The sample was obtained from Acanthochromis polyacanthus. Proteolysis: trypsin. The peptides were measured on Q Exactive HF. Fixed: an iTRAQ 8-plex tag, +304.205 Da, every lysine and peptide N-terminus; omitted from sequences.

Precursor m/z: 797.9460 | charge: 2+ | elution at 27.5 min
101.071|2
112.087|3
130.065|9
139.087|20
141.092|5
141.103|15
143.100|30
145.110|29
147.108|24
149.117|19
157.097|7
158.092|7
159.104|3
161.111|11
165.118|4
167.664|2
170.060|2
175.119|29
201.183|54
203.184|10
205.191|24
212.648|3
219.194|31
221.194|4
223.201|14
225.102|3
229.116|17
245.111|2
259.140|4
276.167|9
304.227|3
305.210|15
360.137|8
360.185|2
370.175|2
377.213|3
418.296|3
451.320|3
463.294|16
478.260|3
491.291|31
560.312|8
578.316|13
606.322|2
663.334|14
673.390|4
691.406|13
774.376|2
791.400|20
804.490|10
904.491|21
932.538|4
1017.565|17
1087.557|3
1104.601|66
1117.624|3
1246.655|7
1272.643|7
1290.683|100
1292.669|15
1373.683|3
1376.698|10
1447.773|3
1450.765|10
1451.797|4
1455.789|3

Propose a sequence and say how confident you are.
1. WSLLQGQTTTR 0.99

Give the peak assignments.
101.071 [immonium Q], 112.087 [immonium R-NH3], 158.092 [y1-NH3], 175.119 [y1], 259.140 [y2-NH3], 276.167 [y2], 305.210 [tag ion], 360.185 [y3-NH3], 377.213 [y3], 463.294 [a1], 478.260 [y4], 491.291 [b1], 560.312 [b2-H2O], 578.316 [b2], 606.322 [y5], 663.334 [y6], 673.390 [b3-H2O], 691.406 [b3], 774.376 [y7-NH3], 791.400 [y7], 804.490 [b4], 904.491 [y8], 932.538 [b5], 1017.565 [y9], 1087.557 [y10-NH3], 1104.601 [y10], 1117.624 [b7]

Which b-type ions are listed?
b1, b2, b3, b4, b5 and b7.

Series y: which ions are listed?
y1, y2, y3, y4, y5, y6, y7, y8, y9 and y10.

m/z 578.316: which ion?
That peak, m/z 578.316, is b2: the first 2 residues (WS), charge 1+.

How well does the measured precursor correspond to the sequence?
The error is -0.4 ppm, given a calculated m/z of 797.9464.